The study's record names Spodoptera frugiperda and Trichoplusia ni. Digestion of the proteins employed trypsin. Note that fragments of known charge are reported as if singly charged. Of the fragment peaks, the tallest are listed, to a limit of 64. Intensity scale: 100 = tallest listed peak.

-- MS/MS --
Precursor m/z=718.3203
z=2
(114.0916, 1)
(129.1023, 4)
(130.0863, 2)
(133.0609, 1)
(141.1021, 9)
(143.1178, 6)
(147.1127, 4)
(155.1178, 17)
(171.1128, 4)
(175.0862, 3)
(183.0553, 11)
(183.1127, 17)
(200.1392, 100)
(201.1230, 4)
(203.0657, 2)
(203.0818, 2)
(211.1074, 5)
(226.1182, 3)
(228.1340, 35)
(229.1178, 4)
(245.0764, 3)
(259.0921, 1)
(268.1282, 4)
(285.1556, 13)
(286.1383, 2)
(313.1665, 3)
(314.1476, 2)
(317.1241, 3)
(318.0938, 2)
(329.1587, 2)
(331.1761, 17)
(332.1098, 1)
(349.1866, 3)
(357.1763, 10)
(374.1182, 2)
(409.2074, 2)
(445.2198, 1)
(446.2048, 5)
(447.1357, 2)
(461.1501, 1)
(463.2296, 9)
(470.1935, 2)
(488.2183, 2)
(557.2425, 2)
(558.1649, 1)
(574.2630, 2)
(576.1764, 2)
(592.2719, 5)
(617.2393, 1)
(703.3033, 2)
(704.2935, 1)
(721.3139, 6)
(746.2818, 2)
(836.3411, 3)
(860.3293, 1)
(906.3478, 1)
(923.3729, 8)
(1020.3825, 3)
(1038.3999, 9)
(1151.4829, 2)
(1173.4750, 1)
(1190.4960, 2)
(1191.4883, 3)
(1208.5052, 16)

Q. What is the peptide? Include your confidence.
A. {"NIGLDSDEENW[Oxidation]K": 0.90}

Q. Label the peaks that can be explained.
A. y1-H2O 129.10; y1-NH3 130.09; internal IG-CO 143.12; y1 147.11; internal IG 171.11; a2 200.14; internal LD-CO 201.12; internal DS 203.07; b2-NH3 211.11; b2 228.13; internal LD 229.12; internal DE 245.08; internal EE 259.09; b3-NH3 268.13; b3 285.16; internal GLD 286.14; internal NW[Oxidation] 317.12; internal DSD 318.09; y2-H2O 331.18; internal SDE 332.11; y2 349.19; internal DEE 374.12; y3-H2O 445.22; y3-NH3 446.20; internal DSDE 447.14; internal SDEE 461.15; y3 463.23; y4-H2O 574.26; y4 592.27; y5-H2O 703.30; y5-NH3 704.29; y5 721.31; y6 836.34; y7-NH3 906.35; y7 923.37; y8-H2O 1020.38; y8 1038.40; y9 1151.48; y10-H2O 1190.50; y10-NH3 1191.49; y10 1208.51

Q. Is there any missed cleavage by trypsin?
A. It has none.

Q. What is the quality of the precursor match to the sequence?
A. Calculation gives m/z 718.3204, hence an error of -0.2 ppm.

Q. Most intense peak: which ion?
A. m/z 200.1392 corresponds to a2, i.e. the first 2 residues (NI), charge 1+, minus CO.

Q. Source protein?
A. L-lactate dehydrogenase (LOC118272480, A0A9R0EMB6, Spodoptera frugiperda), residues 233 to 244 (shared; other genes: 1).